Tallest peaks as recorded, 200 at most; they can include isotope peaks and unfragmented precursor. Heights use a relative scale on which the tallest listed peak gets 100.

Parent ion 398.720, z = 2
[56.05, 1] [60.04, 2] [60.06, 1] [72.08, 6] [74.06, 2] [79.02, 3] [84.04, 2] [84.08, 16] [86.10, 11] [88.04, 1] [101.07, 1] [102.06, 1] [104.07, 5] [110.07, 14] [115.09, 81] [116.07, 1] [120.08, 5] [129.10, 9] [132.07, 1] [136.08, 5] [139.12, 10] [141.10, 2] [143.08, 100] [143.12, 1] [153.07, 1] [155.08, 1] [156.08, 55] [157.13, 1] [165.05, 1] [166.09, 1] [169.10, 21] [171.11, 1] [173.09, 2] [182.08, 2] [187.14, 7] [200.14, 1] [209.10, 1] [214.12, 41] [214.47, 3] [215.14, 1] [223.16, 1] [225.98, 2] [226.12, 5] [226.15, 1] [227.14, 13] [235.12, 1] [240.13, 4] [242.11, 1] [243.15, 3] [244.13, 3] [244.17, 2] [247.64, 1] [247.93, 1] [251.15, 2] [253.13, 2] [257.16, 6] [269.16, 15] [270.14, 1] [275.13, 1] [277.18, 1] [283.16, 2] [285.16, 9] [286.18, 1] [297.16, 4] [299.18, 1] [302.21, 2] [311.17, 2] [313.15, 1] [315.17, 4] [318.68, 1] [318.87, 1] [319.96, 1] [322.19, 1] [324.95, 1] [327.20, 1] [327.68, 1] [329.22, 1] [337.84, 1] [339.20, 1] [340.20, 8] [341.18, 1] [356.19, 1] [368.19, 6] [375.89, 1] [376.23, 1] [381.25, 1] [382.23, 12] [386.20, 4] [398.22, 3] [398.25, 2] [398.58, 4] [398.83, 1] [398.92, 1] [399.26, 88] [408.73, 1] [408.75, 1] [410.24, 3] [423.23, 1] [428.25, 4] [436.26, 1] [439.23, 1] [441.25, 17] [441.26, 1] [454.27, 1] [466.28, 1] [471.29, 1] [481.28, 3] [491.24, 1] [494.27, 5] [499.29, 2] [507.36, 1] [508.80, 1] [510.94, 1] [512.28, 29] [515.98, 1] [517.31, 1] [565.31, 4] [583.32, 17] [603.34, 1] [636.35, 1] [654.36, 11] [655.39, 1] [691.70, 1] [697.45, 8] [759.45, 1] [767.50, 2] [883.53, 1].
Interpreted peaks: 156.08 = y1, 269.16 = y2, 340.20 = y3, 441.25 = y4, 512.28 = y5, 583.32 = y6, 654.36 = y7, 327.68 = y7++, 143.08 = b2, 214.12 = b3, 285.16 = b4, 356.19 = b5, 251.15 = y2-H2O, 322.19 = y3-H2O, 423.23 = y4-H2O, 494.27 = y5-H2O, 247.64 = y5-H2O++, 565.31 = y6-H2O, 283.16 = y6-H2O++, 636.35 = y7-H2O, 318.68 = y7-H2O++, 439.23 = b6-H2O, 115.09 = a2, 257.16 = a4, 155.08 = AT-H2O internal, 173.09 = AT internal, 226.12 = AAT-H2O internal, 244.13 = AAT internal, 286.18 = TAL internal, 315.17 = AAAT internal, 74.06 = immonium T, 86.10 = immonium L/I, 110.07 = immonium H
Shortlist:
#1 AAAAATALH (near certain)
Modifications: none; Chemical formula: C34H57N11O11; Cleavages seen: 7 of 8; Species: Homo sapiens; Precursor neutral mass: 795.425 Da; Residues the ladder does not order: none

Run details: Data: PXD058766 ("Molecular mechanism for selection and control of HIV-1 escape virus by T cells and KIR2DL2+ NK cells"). Organisms in this study: Homo sapiens and Human immunodeficiency virus 1. The sample: strain: CD4.221-C*12:02; material: B lymphoblastoid cells; treatment: HIV-1 NL4-3 PolV472A infection; genotype: virus Pol V472A mutant; time: 3 days post infection; extract: HLA class I peptides (W6/32 immunoprecipitation); fraction: odd fraction pool. These peptides were analyzed without prior protease digestion. Measured on Q Exactive HF.